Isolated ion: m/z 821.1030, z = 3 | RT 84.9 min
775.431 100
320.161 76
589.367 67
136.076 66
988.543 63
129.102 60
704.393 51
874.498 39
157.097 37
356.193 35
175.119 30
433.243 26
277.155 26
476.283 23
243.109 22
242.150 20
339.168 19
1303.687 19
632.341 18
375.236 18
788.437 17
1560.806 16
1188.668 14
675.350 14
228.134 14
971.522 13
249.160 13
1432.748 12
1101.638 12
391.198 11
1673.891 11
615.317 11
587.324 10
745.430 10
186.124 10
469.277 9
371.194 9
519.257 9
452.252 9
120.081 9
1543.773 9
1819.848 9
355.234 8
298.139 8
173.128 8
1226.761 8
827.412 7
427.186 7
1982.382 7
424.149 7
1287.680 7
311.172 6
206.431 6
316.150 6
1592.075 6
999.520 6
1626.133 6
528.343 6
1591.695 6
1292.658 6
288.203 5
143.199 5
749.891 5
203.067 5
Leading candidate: [Carbamyl]-IYLNQLLQEDSLNVADLTSLR
Certainty: 99%
Modifications: carbamylation on the N-terminus
Chemical formula: C107H177N29O37
Matched intensity: 82%
Backbone bonds with an ion: 19 of 20
Protein: Proteasome activator complex subunit 2 (PSME2, Q9UL46)
Location: 41-61
Taxon: Homo sapiens
Peak annotations:
  775.43 y7
  320.16 b2
  589.37 y5
  136.08 Y immonium
  988.54 y9
  129.10 a1
  704.39 y6
  874.50 y8
  157.10 b1
  356.19 internal LNQ
  175.12 y1
  433.24 b3
  277.16 internal YL
  476.28 y4
  243.11 internal NQ
  242.15 internal QL
  1303.69 y12
  375.24 y3
  788.44 b6
  1560.81 y14
  1188.67 y11
  675.35 b5
  228.13 internal LN
  971.52 y9-NH3
  249.16 internal YL-CO
  1432.75 y13
  1101.64 y10
  391.20 internal YLN
  1673.89 y15
  469.28 internal LNQL
  371.19 internal LQE
  519.26 internal YLNQ
  1543.77 y14-NH3
  355.23 internal QLL
  298.14 internal DSL-H2O
  316.15 internal DSL
  288.20 y2
  203.07 internal DS

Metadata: The sample is from Homo sapiens. Conditions of this sample: clinical group: histologically normal; time: adult; material: monocytes; extract: basic reversed-phase peptide fractionation; method: basic reversed-phase fractionation, LTQ Orbitrap Elite; fraction: 03. The technique used to fragment the peptides was HCD.